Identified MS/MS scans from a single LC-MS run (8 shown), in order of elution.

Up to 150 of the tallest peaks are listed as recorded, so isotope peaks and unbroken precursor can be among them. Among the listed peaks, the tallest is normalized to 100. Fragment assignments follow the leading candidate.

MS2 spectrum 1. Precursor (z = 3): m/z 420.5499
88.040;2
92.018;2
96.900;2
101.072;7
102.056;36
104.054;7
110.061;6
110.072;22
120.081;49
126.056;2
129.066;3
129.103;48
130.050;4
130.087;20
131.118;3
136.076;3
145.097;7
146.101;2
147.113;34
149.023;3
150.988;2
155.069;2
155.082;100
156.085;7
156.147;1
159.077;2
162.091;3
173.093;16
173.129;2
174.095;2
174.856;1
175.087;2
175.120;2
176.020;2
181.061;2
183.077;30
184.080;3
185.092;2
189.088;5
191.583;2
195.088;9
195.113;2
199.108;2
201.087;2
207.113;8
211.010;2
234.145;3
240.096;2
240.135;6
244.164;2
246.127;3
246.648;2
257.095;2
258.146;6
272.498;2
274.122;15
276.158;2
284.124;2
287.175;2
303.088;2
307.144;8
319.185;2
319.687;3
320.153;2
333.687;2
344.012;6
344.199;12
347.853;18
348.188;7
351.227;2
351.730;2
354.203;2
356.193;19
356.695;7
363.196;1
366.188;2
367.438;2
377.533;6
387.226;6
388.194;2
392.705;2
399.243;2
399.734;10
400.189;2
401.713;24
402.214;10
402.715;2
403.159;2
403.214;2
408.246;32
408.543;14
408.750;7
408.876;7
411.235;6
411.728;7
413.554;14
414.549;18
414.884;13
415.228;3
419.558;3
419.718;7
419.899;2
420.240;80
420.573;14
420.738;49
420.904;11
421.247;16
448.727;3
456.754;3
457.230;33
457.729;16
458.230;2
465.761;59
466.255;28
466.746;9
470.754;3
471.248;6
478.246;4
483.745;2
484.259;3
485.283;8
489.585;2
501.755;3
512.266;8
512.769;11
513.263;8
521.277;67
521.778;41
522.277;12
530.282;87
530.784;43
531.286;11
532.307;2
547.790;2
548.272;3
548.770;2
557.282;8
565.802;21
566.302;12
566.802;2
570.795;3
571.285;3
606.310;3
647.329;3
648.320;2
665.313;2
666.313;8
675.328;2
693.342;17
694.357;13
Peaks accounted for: 147.113 [y1 +K], 276.158 [y2 +E], 351.227 [y5 2+ +LRR], 408.246 [y6 2+ +N], 465.761 [y7 2+ +D], 530.282 [y8 2+ +E], 565.802 [y9 2+ +A], 377.533 [y9 3+], 201.087 [b2 +EA], 129.103 [y1-H2O], 130.087 [y1-NH3], 258.146 [y2-H2O], 415.228 [y3-NH3], 399.243 [y6-H2O 2+], 399.734 [y6-NH3 2+], 456.754 [y7-H2O 2+], 521.277 [y8-H2O 2+], 557.282 [y9-NH3 2+], 183.077 [b2-H2O], 483.745 [b8-H2O 2+], 102.056 [a1], 173.093 [a2], 414.549 [parent-H2O 3+], 88.040 [imm(D)], 174.095 [a2 isotope], 184.080 [b2-H2O isotope], 351.730 [y5 2+ isotope], 408.750 [y6 2+ isotope], 414.884 [parent-H2O 3+ isotope], 521.778 [y8-H2O 2+ isotope], 522.277 [y8-H2O 2+ 2nd isotope], 530.784 [y8 2+ isotope], 531.286 [y8 2+ 2nd isotope], 566.302 [y9 2+ isotope], 566.802 [y9 2+ 2nd isotope]
Leading candidate: EAEDNLRREK (99%)

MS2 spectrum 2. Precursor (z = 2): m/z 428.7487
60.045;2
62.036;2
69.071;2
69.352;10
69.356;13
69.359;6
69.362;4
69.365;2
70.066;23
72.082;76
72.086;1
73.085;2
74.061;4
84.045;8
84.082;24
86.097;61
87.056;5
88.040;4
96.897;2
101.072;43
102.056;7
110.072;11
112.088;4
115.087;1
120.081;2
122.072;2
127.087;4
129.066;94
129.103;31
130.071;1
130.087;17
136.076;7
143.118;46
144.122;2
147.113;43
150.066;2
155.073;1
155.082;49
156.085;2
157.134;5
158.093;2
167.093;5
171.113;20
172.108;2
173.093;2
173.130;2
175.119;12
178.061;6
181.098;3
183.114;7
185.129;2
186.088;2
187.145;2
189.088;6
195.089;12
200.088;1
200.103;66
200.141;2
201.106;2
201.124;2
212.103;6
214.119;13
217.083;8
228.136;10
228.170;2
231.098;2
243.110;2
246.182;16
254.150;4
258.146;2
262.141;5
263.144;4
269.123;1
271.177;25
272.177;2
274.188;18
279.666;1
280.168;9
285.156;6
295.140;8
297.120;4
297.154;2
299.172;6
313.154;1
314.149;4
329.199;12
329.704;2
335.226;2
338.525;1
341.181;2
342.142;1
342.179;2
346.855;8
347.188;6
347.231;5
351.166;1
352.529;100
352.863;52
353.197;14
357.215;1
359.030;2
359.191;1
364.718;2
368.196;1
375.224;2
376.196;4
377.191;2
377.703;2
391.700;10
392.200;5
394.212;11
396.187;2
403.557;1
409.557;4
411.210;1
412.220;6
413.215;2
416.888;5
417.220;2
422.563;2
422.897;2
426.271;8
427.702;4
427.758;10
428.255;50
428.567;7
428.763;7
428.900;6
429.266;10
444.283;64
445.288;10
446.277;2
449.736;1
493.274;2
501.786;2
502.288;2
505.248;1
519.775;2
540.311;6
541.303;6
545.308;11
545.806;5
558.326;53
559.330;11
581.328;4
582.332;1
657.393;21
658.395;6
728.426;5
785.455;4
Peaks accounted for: 147.113 [y1 +K], 246.182 [y2 +V], 347.231 [y3 +T], 444.283 [y4 +P], 558.326 [y5 +N], 279.666 [y5 2+], 657.393 [y6 +V], 329.199 [y6 2+], 728.426 [y7 +A], 364.718 [y7 2+], 785.455 [y8 +G], 129.066 [b2 +AG], 200.103 [b3 +A], 299.172 [b4 +V], 413.215 [b5 +N], 129.103 [y1-H2O], 130.087 [y1-NH3], 228.170 [y2-H2O], 426.271 [y4-H2O], 540.311 [y5-H2O], 541.303 [y5-NH3], 396.187 [b5-NH3], 101.072 [a2], 172.108 [a3], 271.177 [a4], 143.118 [AV-CO internal], 171.113 [AV internal], 173.130 [TV-CO internal], 183.114 [TV-H2O internal], 201.124 [TV internal], 212.103 [NP internal], 214.119 [VN internal], 228.136 [GAV internal], 285.156 [AVN internal], 295.140 [NPT-H2O internal], 313.154 [NPT internal], 342.179 [GAVN internal], 412.220 [VNPT internal], 70.066 [imm(P)], 72.082 [imm(V)], 74.061 [imm(T)], 84.082 [imm(K-NH3)], 87.056 [imm(N)], 73.085 [imm(V) isotope], 130.071 [b2 isotope], 144.122 [AV-CO internal isotope], 201.106 [b3 isotope], 445.288 [y4 isotope], 559.330 [y5 isotope], 658.395 [y6 isotope]
Leading candidate: AGAVNPTVK (99%)

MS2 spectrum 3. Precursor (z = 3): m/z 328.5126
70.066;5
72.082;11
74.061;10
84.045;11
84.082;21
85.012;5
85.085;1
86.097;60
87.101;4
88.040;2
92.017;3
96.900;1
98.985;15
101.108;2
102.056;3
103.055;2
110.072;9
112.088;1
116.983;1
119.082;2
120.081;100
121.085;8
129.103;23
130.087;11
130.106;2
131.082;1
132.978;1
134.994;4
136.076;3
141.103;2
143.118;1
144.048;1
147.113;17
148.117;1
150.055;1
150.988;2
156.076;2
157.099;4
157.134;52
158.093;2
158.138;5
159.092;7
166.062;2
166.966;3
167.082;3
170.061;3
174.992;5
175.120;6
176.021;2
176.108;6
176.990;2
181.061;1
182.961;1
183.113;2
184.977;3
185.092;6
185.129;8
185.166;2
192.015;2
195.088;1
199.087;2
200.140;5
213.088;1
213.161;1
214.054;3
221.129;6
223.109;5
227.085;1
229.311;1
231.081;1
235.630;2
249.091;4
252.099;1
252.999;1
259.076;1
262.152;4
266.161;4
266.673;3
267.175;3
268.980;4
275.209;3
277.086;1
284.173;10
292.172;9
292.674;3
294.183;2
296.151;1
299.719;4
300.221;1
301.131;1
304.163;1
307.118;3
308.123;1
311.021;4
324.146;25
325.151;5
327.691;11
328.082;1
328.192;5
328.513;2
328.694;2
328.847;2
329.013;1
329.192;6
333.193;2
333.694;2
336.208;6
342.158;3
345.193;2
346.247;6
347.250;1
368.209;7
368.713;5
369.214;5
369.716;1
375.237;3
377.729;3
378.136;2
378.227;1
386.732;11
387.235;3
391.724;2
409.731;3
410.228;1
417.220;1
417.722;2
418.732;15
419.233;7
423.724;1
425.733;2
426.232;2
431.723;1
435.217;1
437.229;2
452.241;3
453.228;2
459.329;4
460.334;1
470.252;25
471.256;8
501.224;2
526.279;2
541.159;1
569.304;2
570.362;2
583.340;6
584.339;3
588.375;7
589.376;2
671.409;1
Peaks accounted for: 147.113 [y1 +K], 74.061 [y1 2+], 275.209 [y2 +K], 346.247 [y3 +A], 459.329 [y4 +L], 588.375 [y5 +E], 368.209 [y6 2+ +M[Oxidation]], 418.732 [y7 2+ +T], 129.103 [y1-H2O], 130.087 [y1-NH3], 570.362 [y5-H2O], 671.409 [y6-CH4SO], 336.208 [y6-CH4SO 2+], 386.732 [y7-CH4SO 2+], 409.731 [y7-H2O 2+], 221.129 [a2], 328.513 [parent 3+], 378.136 [TM[Oxidation]E internal], 84.045 [imm(E-H2O)], 84.082 [imm(K-NH3)], 86.097 [imm(L/I)], 101.108 [imm(K)], 102.056 [imm(E)], 120.081 [imm(F)], 85.085 [imm(K-NH3) isotope], 87.101 [imm(L/I) isotope], 121.085 [imm(F) isotope], 130.106 [y1-H2O isotope], 148.117 [y1 isotope], 328.847 [parent 3+ isotope], 347.250 [y3 isotope], 368.713 [y6 2+ isotope], 369.214 [y6 2+ 2nd isotope], 369.716 [y6 2+ 3rd isotope], 387.235 [y7-CH4SO 2+ isotope], 419.233 [y7 2+ isotope], 460.334 [y4 isotope], 589.376 [y5 isotope]
Leading candidate: FTM[Oxidation]ELAKK (99%)

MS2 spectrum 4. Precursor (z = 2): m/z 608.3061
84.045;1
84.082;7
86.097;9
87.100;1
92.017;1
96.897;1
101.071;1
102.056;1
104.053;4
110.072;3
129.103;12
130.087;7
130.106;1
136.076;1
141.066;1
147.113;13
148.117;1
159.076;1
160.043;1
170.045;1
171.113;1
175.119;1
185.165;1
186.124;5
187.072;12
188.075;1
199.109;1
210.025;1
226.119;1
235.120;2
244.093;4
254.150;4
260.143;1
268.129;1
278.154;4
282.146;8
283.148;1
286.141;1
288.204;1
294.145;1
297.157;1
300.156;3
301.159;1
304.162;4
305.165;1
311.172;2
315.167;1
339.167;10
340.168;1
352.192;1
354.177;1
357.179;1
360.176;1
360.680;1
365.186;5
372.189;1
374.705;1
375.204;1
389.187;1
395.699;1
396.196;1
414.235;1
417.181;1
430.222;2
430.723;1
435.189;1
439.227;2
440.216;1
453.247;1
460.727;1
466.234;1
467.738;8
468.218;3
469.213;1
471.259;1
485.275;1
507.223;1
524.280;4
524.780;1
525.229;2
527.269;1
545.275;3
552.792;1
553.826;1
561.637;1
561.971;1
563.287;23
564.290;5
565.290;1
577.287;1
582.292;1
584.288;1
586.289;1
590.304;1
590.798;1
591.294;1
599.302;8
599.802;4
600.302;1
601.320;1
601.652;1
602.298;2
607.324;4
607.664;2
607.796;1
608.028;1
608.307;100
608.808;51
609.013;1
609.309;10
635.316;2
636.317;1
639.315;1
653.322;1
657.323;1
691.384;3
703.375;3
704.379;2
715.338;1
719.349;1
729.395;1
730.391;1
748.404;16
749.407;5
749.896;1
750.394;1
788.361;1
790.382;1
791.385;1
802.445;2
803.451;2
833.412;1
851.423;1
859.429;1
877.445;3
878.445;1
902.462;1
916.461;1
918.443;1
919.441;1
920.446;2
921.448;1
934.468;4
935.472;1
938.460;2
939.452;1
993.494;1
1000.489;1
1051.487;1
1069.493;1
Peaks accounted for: 147.113 [y1 +K], 278.154 [y2 +M], 365.186 [y3 +S], 466.234 [y4 +T], 563.287 [y5 +P], 691.384 [y6 +K], 748.404 [y7 +G], 374.705 [y7 2+], 877.445 [y8 +E], 439.227 [y8 2+], 934.468 [y9 +G], 467.738 [y9 2+], 524.280 [y10 2+ +L], 552.792 [y11 2+ +G], 282.146 [b3 +[Gln->pyro-Glu]-QGL], 339.167 [b4 +G], 525.229 [b6 +EG], 653.322 [b7 +K], 851.423 [b9 +PT], 938.460 [b10 +S], 1069.493 [b11 +M], 129.103 [y1-H2O], 130.087 [y1-NH3], 260.143 [y2-H2O], 545.275 [y5-H2O], 730.391 [y7-H2O], 859.429 [y8-H2O], 430.222 [y8-H2O 2+], 916.461 [y9-H2O], 507.223 [b6-H2O], 635.316 [b7-H2O], 833.412 [b9-H2O], 920.446 [b10-H2O], 460.727 [b10-H2O 2+], 1051.487 [b11-H2O], 84.045 [a1], 141.066 [a2], 254.150 [a3], 311.172 [a4], 599.302 [parent-H2O 2+], 608.307 [parent 2+], 159.076 [GE-CO internal], 171.113 [GL internal], 186.124 [GK internal], 187.072 [GE internal], 199.109 [PT internal], 244.093 [GEG internal], 268.129 [PTS-H2O internal], 286.141 [PTS internal], 297.157 [EGK-H2O internal], 300.156 [LGE internal], 315.167 [EGK internal], 357.179 [GLGE internal], 372.189 [GEGK internal], 414.235 [KPTS internal], 417.181 [PTSM internal], 84.082 [imm(K-NH3)], 86.097 [imm(L/I)], 101.071 [imm(Q)], 102.056 [imm(E)], 104.053 [imm(M)], 87.100 [imm(L/I) isotope], 130.106 [y1-H2O isotope], 148.117 [y1 isotope], 188.075 [GE internal isotope], 283.148 [b3 isotope], 301.159 [LGE internal isotope], 340.168 [b4 isotope], 375.204 [y7 2+ isotope], 430.723 [y8-H2O 2+ isotope], 524.780 [y10 2+ isotope], 564.290 [y5 isotope], 565.290 [y5 2nd isotope], 599.802 [parent-H2O 2+ isotope], 600.302 [parent-H2O 2+ 2nd isotope], 608.808 [parent 2+ isotope], 609.309 [parent 2+ 2nd isotope], 636.317 [b7-H2O isotope], 749.407 [y7 isotope], 878.445 [y8 isotope], 921.448 [b10-H2O isotope], 935.472 [y9 isotope]
Leading candidate: [Gln->pyro-Glu]-QGLGEGKPTSMK (99%)
Probably mixed in: HPQVQEAQVVGVKDER, charge 3, m/z 606.99; its peaks: 175.119 [y1], 235.120 [b2], 304.162 [y2], 590.304 [b5], 703.375 [y6], 719.349 [b6], 790.382 [b7], 802.445 [y7], 918.443 [b8]

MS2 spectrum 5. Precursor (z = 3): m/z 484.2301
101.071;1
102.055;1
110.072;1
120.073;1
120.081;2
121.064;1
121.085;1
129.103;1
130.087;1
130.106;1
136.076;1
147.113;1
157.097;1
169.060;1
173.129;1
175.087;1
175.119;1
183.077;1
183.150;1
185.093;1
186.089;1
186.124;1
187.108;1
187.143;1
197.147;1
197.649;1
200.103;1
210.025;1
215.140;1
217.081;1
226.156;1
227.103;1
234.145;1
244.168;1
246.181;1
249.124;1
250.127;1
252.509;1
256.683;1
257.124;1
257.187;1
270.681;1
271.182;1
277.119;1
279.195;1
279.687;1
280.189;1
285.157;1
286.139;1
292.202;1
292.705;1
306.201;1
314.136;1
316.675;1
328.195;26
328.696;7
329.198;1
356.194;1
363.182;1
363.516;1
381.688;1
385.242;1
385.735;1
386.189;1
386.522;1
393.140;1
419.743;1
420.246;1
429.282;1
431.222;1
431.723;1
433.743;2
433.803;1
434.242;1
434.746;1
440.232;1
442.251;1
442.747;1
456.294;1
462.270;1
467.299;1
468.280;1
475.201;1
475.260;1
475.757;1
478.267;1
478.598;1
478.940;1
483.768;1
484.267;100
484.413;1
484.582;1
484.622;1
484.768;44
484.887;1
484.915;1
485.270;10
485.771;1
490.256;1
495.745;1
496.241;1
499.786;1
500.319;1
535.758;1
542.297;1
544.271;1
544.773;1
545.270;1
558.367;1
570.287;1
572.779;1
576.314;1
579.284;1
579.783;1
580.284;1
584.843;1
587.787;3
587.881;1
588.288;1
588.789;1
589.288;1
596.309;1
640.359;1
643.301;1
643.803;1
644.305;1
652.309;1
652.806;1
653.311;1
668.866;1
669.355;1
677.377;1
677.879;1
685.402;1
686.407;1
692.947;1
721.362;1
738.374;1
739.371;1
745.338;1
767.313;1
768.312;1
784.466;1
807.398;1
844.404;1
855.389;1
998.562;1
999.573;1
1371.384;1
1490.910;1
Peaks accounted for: 175.119 [y1 +R], 381.688 [y6 2+], 431.222 [y7 2+ +V], 495.745 [y8 2+ +E], 544.271 [y9 2+ +P], 363.182 [y9 3+], 587.787 [y10 2+ +S], 652.309 [y11 2+ +E], 277.119 [b2 +FE], 745.338 [y6-NH3], 844.404 [y7-NH3], 535.758 [y9-NH3 2+], 643.301 [y11-H2O 2+], 249.124 [a2], 314.136 [ESP internal], 102.055 [imm(E)], 120.081 [imm(F)], 121.085 [imm(F) isotope], 250.127 [a2 isotope], 363.516 [y9 3+ isotope], 431.723 [y7 2+ isotope], 544.773 [y9 2+ isotope], 545.270 [y9 2+ 2nd isotope], 588.288 [y10 2+ isotope], 588.789 [y10 2+ 2nd isotope], 589.288 [y10 2+ 3rd isotope], 643.803 [y11-H2O 2+ isotope], 644.305 [y11-H2O 2+ 2nd isotope], 652.806 [y11 2+ isotope], 653.311 [y11 2+ 2nd isotope]
Leading candidate: FESPEVAERAC[Carbamidomethyl]R (90%)
Probably mixed in: VGQAVDVVGQAGKPK, charge 3, m/z 484.94; its peaks: 147.113 [y1], 157.097 [b2], 244.168 [y2], 285.157 [b3], 356.194 [b4], 429.282 [y4], 500.319 [y5], 570.287 [b6], 669.355 [b7], 685.402 [y7], 784.466 [y8], 998.562 [y10]

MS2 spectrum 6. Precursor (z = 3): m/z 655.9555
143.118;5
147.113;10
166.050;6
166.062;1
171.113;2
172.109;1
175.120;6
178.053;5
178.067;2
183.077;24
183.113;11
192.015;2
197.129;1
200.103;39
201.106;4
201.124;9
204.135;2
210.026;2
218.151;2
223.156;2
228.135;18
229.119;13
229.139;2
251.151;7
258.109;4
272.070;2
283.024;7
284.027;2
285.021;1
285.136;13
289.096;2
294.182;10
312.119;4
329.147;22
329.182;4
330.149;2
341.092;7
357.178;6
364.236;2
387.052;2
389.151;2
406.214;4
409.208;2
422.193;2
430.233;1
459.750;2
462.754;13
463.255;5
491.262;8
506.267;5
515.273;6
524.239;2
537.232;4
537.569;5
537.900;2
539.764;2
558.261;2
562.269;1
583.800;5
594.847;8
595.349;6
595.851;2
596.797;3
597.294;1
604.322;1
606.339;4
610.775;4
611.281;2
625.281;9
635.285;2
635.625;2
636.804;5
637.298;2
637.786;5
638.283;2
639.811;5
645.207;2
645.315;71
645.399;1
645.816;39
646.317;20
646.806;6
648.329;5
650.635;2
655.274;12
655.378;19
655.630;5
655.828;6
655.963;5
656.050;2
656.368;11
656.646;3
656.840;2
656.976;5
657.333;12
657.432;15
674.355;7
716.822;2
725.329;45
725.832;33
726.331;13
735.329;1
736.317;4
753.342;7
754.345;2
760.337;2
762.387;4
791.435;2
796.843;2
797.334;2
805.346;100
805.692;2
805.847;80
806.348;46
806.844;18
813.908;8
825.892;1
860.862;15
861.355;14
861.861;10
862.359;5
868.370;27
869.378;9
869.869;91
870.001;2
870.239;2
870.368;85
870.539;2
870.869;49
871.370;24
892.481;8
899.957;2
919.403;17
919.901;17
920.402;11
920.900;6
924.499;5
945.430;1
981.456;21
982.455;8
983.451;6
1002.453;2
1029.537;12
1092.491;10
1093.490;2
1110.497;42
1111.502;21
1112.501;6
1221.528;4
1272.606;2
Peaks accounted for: 175.120 [y1 +R], 604.322 [y5], 762.387 [y7 +GT], 459.750 [y8 2+ +R], 539.764 [y9 2+ +C[Carbamidomethyl]], 645.315 [y11 2+ +PN], 725.329 [y12 2+ +C[Carbamidomethyl]], 805.346 [y13 2+ +C[Carbamidomethyl]], 869.869 [y14 2+ +E], 919.403 [y15 2+ +V], 228.135 [b3 +GAV], 357.178 [b4 +E], 1272.606 [y11-NH3], 636.804 [y11-NH3 2+], 716.822 [y12-NH3 2+], 860.862 [y14-H2O 2+], 329.182 [a4], 143.118 [AV-CO internal], 171.113 [AV internal], 201.124 [VE-CO internal], 229.119 [VE internal], 389.151 [VEC[Carbamidomethyl] internal], 229.139 [b3 isotope], 645.816 [y11 2+ isotope], 646.317 [y11 2+ 2nd isotope], 725.832 [y12 2+ isotope], 726.331 [y12 2+ 2nd isotope], 805.847 [y13 2+ isotope], 806.348 [y13 2+ 2nd isotope], 806.844 [y13 2+ 3rd isotope], 870.368 [y14 2+ isotope], 870.869 [y14 2+ 2nd isotope], 871.370 [y14 2+ 3rd isotope], 919.901 [y15 2+ isotope], 920.402 [y15 2+ 2nd isotope], 920.900 [y15 2+ 3rd isotope]
Leading candidate: GAVEC[Carbamidomethyl]C[Carbamidomethyl]PNC[Carbamidomethyl]RGTGMQIR (99%)

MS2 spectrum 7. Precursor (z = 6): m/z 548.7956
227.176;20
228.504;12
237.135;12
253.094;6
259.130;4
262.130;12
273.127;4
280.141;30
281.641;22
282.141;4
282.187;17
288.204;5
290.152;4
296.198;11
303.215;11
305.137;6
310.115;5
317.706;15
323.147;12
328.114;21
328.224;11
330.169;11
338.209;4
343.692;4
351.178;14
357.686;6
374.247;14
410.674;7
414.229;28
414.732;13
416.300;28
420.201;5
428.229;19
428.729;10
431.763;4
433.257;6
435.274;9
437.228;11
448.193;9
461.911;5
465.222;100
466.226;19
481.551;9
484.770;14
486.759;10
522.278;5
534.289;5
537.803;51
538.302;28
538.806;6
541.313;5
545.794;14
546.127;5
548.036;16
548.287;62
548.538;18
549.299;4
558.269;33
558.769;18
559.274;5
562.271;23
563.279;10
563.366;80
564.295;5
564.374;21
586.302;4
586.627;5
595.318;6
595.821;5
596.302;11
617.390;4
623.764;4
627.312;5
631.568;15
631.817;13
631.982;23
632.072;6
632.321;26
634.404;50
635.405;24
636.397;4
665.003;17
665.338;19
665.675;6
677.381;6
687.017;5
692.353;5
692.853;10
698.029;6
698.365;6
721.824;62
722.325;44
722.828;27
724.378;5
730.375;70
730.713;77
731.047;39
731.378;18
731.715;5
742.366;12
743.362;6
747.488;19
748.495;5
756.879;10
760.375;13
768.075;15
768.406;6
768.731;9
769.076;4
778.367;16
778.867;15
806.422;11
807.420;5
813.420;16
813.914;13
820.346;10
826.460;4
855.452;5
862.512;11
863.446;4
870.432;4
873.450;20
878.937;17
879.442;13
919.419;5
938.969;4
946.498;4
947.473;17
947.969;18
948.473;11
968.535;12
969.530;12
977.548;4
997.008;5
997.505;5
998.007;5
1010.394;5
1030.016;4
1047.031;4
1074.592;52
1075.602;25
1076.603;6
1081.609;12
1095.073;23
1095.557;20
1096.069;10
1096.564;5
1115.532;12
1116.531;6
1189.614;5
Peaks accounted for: 303.215 [y2 +RK], 416.300 [y3 +L], 563.366 [y4 +F], 282.187 [y4 2+], 634.404 [y5 +A], 317.706 [y5 2+], 747.488 [y6 +L], 374.247 [y6 2+], 862.512 [y7 +D], 431.763 [y7 2+], 977.548 [y8 +D], 1074.592 [y9 +P], 537.803 [y9 2+], 1189.614 [y10 +D], 595.318 [y10 2+], 692.353 [y12 2+ +GH], 461.911 [y12 3+], 756.879 [y13 2+ +E], 813.420 [y14 2+ +L], 878.937 [y15 2+ +M], 586.302 [y15 3+], 947.473 [y16 2+ +H], 631.982 [y16 3+], 997.008 [y17 2+ +V], 665.003 [y17 3+], 698.029 [y18 3+ +V], 1095.073 [y19 2+ +P], 730.375 [y19 3+], 768.075 [y20 3+ +L], 280.141 [b3 +AAH], 351.178 [b4 +A], 465.222 [b5 +N], 562.271 [b6 +P], 281.641 [b6 2+], 330.169 [b7 2+ +P], 760.375 [b8 +T], 873.450 [b9 +L], 437.228 [b9 2+], 870.432 [y15-NH3 2+], 938.969 [y16-NH3 2+], 262.130 [b3-H2O], 448.193 [b5-NH3], 273.127 [b6-NH3 2+], 742.366 [b8-H2O], 855.452 [b9-H2O], 428.229 [b9-H2O 2+], 968.535 [b10-H2O], 969.530 [b10-NH3], 484.770 [b10-H2O 2+], 1081.609 [b11-H2O], 541.313 [b11-H2O 2+], 545.794 [parent-H2O 6+], 227.176 [LL internal], 237.135 [VH internal], 253.094 [HD internal], 296.198 [PVV internal], 310.115 [GHD internal], 323.147 [HAN internal], 328.114 [DPD internal], 328.224 [TLL internal], 420.201 [HANP internal], 433.257 [PVVH internal], 564.295 [PVVHM internal], 677.381 [PVVHML internal], 282.141 [b6 2+ isotope], 428.729 [b9-H2O 2+ isotope], 466.226 [b5 isotope], 538.302 [y9 2+ isotope], 538.806 [y9 2+ 2nd isotope], 563.279 [b6 isotope], 564.374 [y4 isotope], 595.821 [y10 2+ isotope], 632.321 [y16 3+ isotope], 635.405 [y5 isotope], 665.338 [y17 3+ isotope], 665.675 [y17 3+ 2nd isotope], 698.365 [y18 3+ isotope], 730.713 [y19 3+ isotope], 731.047 [y19 3+ 2nd isotope], 731.378 [y19 3+ 3rd isotope], 743.362 [b8-H2O isotope], 748.495 [y6 isotope], 768.406 [y20 3+ isotope], 813.914 [y14 2+ isotope], 879.442 [y15 2+ isotope], 947.969 [y16 2+ isotope], 948.473 [y16 2+ 2nd isotope], 997.505 [y17 2+ isotope], 998.007 [y17 2+ 2nd isotope], 1075.602 [y9 isotope], 1076.603 [y9 2nd isotope]
Leading candidate: AAHANPPTLLLPVVHMLEGHDPDDLAFLRK (99%)

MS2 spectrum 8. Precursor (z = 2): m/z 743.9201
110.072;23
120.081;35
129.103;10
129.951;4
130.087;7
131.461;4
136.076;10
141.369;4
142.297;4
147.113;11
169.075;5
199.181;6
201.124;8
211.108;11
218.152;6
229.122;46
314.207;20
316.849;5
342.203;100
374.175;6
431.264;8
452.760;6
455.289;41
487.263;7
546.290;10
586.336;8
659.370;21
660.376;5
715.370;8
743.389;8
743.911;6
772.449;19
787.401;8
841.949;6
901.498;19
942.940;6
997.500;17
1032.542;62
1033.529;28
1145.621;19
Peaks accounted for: 147.113 [y1 +K], 659.370 [y6], 772.449 [y7 +L], 1145.621 [y10 +NKM], 229.122 [b2 +DL], 342.203 [b3 +I], 715.370 [b6 +NKM], 129.103 [y1-H2O], 130.087 [y1-NH3], 211.108 [b2-H2O], 201.124 [a2], 314.207 [a3], 743.911 [parent 2+], 660.376 [y6 isotope]
Leading candidate: DLINKMLTINPSK (90%)

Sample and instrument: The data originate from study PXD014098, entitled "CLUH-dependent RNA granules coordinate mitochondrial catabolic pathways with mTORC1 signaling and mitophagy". The sample was sourced from Mus musculus. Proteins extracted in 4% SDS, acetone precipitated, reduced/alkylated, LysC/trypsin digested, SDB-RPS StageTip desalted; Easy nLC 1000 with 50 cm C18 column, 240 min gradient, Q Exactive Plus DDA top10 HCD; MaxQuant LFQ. Conditions of this sample: material: primary hepatocytes; genotype: liver-specific Cluh knockout. Proteins were digested with trypsin. The method of fragmentation was HCD.